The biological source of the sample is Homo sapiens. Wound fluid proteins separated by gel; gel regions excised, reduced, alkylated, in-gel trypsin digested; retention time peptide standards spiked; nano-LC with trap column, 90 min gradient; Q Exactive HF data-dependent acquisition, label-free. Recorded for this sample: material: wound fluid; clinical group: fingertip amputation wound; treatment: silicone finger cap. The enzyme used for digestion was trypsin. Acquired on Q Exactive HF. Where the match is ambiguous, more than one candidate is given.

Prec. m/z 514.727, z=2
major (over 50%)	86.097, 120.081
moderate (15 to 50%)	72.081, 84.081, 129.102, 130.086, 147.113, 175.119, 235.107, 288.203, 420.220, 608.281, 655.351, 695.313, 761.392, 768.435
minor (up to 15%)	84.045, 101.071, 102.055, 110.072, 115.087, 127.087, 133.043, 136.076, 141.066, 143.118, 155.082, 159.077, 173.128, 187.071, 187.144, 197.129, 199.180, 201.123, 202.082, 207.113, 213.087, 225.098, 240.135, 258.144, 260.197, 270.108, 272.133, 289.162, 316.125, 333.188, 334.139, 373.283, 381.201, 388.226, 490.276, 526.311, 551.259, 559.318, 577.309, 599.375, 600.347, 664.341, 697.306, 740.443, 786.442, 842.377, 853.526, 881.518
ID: ADFSGMSSAR
Reliability: 99%
Elemental formula: C41H65N13O16S; Calculated mass: 1027.4393 Da; Explained intensity: 31%; Bonds covered: 7 of 9; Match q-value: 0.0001; Protein match: Serpin B10 (SERPINB10, P48595); Residues: 320-329; Residues whose order the peaks leave open: A1-D2, S8-A9
Fragment assignments:
| m/z | ion |
|---|---|
| 175.119 | y1 |
| 333.188 | y3 |
| 420.220 | y4 |
| 551.259 | y5 |
| 608.281 | y6 |
| 695.313 | y7 |
| 842.377 | y8 |
| 187.071 | b2 |
| 334.139 | b3 |
| 316.125 | b3-18 |
| 159.077 | a2 |
| 120.081 | imm. F |
Further peaks fit a co-eluting peptide: RQGALELIK, charge 2, m/z 514.32; its peaks: y1 147.113, y2 260.197, y3 373.283, b5 526.311, b6 655.351, b7 768.435, b8 881.518